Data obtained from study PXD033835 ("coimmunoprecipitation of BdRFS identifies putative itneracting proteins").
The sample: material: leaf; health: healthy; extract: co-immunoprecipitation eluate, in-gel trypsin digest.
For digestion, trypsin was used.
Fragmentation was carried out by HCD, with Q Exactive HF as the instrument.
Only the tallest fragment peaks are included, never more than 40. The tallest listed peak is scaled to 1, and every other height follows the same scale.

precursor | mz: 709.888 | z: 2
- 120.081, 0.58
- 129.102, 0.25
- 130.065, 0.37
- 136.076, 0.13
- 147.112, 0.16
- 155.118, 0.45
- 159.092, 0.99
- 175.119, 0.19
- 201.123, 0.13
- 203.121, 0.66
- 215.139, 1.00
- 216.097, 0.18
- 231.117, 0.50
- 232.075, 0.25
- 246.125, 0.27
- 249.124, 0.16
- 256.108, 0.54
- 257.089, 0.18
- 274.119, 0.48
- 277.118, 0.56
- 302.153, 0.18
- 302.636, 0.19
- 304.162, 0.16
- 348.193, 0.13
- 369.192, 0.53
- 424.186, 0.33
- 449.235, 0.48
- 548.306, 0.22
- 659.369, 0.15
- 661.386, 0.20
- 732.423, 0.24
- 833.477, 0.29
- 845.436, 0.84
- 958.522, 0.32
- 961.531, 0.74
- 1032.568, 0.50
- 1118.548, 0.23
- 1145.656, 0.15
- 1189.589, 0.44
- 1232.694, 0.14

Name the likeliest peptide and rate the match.
WSLAGATALVTGGSK
Estimated confidence: 0.99

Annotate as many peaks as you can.
159.09: imm. W
961.53: y11
256.11: b2-H2O
369.19: b3-H2O
1032.57: y12
449.24: y5
274.12: b2
833.48: y9
246.13: a2
129.10: y1-H2O
732.42: y8
548.31: y6
661.39: y7
216.10: TGG internal
147.11: y1
1145.66: y13
1232.69: y14
348.19: y4
201.12: SL internal
Apparently also in the isolation window: VMAC[Carbamidomethyl]IGELLEER, 2+, precursor 710.36. Ions: y1 175.12, b2 231.12, b3 302.15, y2 304.16, y5 659.37, y7 845.44, y8 958.52, y9 1118.55, y10 1189.59